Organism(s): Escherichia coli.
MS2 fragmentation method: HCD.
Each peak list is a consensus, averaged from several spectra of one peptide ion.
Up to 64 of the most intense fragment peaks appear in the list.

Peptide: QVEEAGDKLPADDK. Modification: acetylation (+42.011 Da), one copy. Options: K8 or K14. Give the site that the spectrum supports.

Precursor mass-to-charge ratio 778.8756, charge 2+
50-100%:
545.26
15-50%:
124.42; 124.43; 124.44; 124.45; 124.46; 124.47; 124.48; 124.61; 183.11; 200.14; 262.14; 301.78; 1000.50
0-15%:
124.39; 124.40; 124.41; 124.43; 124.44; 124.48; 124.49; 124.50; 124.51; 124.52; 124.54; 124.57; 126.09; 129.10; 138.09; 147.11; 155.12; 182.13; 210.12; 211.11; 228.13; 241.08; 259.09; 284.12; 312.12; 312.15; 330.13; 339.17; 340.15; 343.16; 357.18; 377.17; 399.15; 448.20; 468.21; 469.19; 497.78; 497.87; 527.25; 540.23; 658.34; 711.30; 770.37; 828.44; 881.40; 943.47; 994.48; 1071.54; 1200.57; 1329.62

For y2 at 262.14, y5 at 545.26 and y6 at 658.34, K8 gives a match and placement on K14 gives none. Result: site K8, QVEEAGDK[Acetyl]LPADDK.

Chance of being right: 0.99
Marked peaks:
126.09 imm. K(ac)-NH3
129.10 y1-H2O
147.11 y1
200.14 a2
210.12 b2-H2O
211.11 b2-NH3
228.13 b2
241.08 internal-EE-H2O
259.09 internal-EE
262.14 y2
284.12 internal-PAD
312.12 internal-EEA-H2O
330.13 internal-EEA
339.17 b3-H2O
340.15 b3-NH3
343.16 internal-GDK[Acetyl]
357.18 b3
377.17 y3
399.15 internal-PADD
448.20 y4
468.21 b4-H2O
469.19 b4-NH3
527.25 y5-H2O
540.23 b5-NH3
545.26 y5
658.34 y6
711.30 b7-H2O
770.37 parent-NH3++
828.44 y7
881.40 b8-H2O
943.47 y8
994.48 b9-H2O
1000.50 y9
1071.54 y10
1200.57 y11
1329.62 y12